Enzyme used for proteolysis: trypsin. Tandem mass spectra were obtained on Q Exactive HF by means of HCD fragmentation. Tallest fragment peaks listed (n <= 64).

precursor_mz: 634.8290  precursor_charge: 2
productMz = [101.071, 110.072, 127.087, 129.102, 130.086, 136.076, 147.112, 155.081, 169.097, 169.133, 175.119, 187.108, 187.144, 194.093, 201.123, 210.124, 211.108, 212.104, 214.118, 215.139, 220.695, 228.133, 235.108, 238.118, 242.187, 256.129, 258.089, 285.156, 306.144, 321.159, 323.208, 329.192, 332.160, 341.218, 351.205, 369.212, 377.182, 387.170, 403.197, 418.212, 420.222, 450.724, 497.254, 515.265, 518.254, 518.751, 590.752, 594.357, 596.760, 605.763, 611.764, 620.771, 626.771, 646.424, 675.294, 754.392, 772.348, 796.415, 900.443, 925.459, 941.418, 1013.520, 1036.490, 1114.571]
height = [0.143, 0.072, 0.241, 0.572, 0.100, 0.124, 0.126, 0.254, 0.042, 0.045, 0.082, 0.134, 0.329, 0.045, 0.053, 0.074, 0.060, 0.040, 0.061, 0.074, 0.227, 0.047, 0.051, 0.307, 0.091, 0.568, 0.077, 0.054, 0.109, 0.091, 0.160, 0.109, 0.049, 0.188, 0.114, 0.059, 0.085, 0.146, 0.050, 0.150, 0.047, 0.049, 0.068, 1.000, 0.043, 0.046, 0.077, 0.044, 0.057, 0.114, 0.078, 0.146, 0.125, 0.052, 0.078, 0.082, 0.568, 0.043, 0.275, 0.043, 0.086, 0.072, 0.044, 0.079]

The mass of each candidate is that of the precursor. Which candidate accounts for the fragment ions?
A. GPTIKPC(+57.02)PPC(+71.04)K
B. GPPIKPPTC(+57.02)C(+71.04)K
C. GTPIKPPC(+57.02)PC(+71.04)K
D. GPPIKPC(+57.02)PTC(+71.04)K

A, sequence GPTIKPC(+57.02)PPC(+71.04)K. b and y ions that find a matching peak: 15 for A, 4 for B, 11 for C and 4 for D.

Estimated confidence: fairly high
Ions assigned:
a2: 127.087
y1-H2O: 129.102
y1-NH3: 130.086
y1: 147.112
b2: 155.081
int. TI-CO: 187.144
int. TI: 215.139
a3: 228.133
b3-H2O: 238.118
int. IK: 242.187
b3: 256.129
int. PC(+57.02): 258.089
y2: 321.159
a4: 341.218
b4-H2O: 351.205
b4: 369.212
y3: 418.212
y7 2+: 450.724
y4-H2O: 497.254
y4: 515.265
b6: 594.357
y5: 675.294
b7: 754.392
y6: 772.348
y7: 900.443
y8: 1013.520
y9: 1114.571